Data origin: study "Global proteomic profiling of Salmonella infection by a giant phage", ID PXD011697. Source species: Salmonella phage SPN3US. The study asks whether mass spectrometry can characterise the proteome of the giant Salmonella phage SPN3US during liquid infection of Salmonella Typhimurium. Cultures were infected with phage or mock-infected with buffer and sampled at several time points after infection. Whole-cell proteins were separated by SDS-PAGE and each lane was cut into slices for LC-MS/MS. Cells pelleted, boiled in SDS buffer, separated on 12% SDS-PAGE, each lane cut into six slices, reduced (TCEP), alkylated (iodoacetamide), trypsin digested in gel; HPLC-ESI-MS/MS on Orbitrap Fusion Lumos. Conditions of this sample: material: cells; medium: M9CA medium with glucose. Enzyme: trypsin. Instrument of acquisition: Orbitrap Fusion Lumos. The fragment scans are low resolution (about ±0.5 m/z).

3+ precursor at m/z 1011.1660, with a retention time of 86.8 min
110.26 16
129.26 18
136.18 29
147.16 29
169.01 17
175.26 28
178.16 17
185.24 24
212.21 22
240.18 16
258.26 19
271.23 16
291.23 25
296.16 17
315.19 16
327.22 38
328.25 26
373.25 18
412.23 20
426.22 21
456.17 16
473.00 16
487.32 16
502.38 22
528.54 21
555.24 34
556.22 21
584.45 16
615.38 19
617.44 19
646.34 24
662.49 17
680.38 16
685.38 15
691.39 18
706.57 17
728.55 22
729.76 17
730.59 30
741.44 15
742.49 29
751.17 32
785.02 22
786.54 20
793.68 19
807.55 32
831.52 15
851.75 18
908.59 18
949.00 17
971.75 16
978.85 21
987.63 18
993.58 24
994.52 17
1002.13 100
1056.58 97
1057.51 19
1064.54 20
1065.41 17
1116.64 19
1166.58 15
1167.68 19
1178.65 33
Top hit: ISIGPHC[+57.0215]WLNPNAELC[+57.0215]IPQTIDAGAAGR, 90%
Matched intensity: 23%
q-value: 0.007
Observed mass: 3030.476 Da
Order not fixed by the main ion series: I1-L9, P11-I17, P18-Q19, A23-G27
Fragment assignments: y11 at 1056.58, b10 at 1178.65, y8 at 730.59, y1 at 175.26, y6 at 502.38, y15(2+) or b14-H2O(2+) at 786.54, b9 at 1064.54, y11 M+1 at 1057.51, y7 at 617.44, b9 M+1 at 1065.41, imm(H) at 110.26, y9 at 831.52